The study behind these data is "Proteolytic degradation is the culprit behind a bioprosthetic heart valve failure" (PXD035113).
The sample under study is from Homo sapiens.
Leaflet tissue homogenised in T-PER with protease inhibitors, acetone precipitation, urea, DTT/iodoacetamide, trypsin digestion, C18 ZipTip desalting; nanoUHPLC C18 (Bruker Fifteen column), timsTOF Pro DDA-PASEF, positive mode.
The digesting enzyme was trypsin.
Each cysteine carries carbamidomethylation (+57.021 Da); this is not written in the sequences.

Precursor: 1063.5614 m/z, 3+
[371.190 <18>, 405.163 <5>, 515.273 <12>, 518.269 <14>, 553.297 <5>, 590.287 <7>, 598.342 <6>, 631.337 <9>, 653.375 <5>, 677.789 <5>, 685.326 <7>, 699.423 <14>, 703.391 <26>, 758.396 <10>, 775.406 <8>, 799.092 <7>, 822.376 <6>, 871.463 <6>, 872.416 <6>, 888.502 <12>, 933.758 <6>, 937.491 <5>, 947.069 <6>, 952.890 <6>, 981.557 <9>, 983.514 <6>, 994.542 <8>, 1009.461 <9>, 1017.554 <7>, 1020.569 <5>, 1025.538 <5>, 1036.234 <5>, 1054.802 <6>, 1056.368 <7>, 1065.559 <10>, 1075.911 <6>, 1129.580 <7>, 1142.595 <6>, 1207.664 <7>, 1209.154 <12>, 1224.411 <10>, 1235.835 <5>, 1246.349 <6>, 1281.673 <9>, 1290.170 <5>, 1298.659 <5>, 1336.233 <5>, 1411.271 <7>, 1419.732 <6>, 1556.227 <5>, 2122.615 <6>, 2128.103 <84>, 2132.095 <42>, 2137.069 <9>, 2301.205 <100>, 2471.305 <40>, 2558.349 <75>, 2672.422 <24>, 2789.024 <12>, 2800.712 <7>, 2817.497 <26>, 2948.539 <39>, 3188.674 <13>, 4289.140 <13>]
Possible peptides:
  IQEFLSGLPEDTVLLLLNAIHFQGFW(+31.99)R 35%
Peak identities: b3 371.190, b4 518.269, b5 631.337, b7 775.406, b8-NH3 871.463, y6 872.416, y7 1009.461, y19-NH3++ 1142.595, y20++ 1207.664, y23++ 1336.233, y19 2301.205, y21 2471.305, y22 2558.349, parent 3188.674